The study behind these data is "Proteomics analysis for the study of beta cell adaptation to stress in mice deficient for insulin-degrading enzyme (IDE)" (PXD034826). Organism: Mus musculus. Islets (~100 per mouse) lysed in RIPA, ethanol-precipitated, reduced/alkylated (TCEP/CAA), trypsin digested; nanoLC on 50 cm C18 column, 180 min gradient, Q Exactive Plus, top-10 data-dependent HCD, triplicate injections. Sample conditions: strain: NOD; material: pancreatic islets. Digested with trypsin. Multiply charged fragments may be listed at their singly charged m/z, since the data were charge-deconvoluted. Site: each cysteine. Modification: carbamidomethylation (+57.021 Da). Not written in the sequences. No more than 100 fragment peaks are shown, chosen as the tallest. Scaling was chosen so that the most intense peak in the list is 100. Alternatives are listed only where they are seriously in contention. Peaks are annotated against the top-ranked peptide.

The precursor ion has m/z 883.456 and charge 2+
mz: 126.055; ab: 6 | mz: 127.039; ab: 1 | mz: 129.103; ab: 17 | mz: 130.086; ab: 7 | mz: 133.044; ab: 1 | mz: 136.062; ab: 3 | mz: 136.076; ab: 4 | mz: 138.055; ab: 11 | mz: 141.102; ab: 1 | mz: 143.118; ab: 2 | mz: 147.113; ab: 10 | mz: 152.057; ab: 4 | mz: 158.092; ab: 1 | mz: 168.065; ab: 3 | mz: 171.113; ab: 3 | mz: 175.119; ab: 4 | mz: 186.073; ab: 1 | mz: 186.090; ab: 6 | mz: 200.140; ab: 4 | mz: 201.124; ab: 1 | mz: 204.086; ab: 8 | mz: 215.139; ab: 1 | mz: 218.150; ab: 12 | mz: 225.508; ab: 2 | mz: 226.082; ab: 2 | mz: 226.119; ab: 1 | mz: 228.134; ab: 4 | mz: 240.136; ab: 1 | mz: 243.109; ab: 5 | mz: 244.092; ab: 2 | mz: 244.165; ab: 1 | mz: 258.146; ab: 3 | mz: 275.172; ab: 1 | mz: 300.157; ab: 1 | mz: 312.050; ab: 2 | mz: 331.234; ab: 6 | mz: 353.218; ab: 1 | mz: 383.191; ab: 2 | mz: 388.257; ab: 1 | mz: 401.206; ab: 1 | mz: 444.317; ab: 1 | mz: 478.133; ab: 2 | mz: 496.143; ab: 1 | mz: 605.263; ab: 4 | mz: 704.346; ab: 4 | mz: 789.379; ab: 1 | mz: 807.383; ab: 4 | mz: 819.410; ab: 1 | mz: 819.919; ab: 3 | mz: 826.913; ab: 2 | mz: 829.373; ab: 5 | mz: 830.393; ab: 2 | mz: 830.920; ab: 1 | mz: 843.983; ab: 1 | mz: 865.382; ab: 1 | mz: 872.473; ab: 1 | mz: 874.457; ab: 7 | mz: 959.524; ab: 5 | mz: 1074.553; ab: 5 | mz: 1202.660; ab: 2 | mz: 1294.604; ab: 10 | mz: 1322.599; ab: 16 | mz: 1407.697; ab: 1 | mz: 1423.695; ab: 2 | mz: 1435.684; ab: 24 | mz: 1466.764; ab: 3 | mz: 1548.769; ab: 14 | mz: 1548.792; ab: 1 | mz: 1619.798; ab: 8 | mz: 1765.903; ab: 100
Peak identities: 129.103 -> y1-H2O | 130.086 -> y1-NH3 | 136.076 -> immonium Y | 143.118 -> a2 | 147.113 -> y1 | 171.113 -> b2 | 200.140 -> y2-H2O | 201.124 -> y2-NH3 | 218.150 -> y2 | 300.157 -> b3 | 331.234 -> y3 | 383.191 -> b4-H2O | 401.206 -> b4 | 444.317 -> y4 | 605.263 -> b10^2+ | 789.379 -> b7-H2O | 807.383 -> b7 | 826.913 -> y14^2+ | 874.457 -> precursor-H2O^2+ | 959.524 -> y8 | 1074.553 -> y9 | 1202.660 -> y10 | 1294.604 -> a11 | 1322.599 -> b11 | 1407.697 -> a12 | 1435.684 -> b12 | 1466.764 -> y12 | 1548.769 -> b13 | 1619.798 -> b14 | 1765.903 -> precursor
Matches:
  LGETYKDHENIIIAK with a sodium ion in place of a proton (+21.982 Da) (unlocalised), 90%
Protein: Protein disulfide-isomerase (P4hb, P09103) | Protein's organism: Mus musculus | Neutral mass: 1764.897 Da